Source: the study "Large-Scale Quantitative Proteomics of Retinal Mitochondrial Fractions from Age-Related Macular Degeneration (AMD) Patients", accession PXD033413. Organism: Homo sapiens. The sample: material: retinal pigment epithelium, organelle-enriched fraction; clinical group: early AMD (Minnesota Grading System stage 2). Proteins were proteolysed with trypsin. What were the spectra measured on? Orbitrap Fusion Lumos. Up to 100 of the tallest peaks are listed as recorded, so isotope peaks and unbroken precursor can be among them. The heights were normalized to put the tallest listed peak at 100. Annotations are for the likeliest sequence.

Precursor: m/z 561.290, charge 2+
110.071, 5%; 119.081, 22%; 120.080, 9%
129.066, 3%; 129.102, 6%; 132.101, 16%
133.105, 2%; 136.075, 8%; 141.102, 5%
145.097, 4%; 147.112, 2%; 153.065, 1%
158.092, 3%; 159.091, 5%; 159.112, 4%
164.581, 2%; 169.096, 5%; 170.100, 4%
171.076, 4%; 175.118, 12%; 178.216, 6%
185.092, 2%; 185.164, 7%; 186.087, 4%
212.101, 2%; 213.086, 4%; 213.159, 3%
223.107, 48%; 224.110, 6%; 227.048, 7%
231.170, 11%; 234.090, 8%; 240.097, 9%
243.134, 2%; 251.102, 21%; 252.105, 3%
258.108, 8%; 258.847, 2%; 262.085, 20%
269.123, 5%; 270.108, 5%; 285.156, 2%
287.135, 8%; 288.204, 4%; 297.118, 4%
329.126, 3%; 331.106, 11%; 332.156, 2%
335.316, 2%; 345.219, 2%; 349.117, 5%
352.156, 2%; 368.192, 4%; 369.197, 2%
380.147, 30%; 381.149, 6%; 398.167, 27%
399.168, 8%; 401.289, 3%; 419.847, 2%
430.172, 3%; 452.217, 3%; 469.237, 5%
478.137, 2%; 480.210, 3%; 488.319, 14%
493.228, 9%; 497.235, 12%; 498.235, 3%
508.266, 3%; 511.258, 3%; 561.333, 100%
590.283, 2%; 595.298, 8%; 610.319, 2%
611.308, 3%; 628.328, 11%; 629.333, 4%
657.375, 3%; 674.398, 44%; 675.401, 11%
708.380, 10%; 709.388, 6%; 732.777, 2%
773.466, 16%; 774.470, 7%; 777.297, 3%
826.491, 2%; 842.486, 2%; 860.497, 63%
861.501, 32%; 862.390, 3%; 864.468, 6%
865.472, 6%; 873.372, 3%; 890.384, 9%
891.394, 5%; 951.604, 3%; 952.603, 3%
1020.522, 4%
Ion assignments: y1-NH3 at 158.092 | imm(W) at 159.091 | y1 at 175.118 | a2 at 234.090 | b2 at 262.085 | y2 at 288.204 | b3-H2O at 331.106 | b3 at 349.117 | y3 at 401.289 | b4-H2O at 430.172 | y4 at 488.319 | y5-NH3 at 657.375 | y5 at 674.398 | y5 isotope at 675.401 | y6 at 773.466 | y6 isotope at 774.470 | y7-H2O at 842.486 | y7 at 860.497 | y7 isotope at 861.501 | y8 at 1020.522
Putative peptide: TC[Carbamidomethyl]SVWSLLR
Probability: 99%
Mods: carbamidomethylation on C2
Calculated mass: 1120.5699 Da
Share of listed intensity explained: 31%
Backbone bonds with an ion: 8 of 8
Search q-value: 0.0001
From protein: Phosphatidylinositol-3,5-bisphosphate 3-phosphatase MTMR3 (MTMR3, Q13615)
Protein positions: 533-541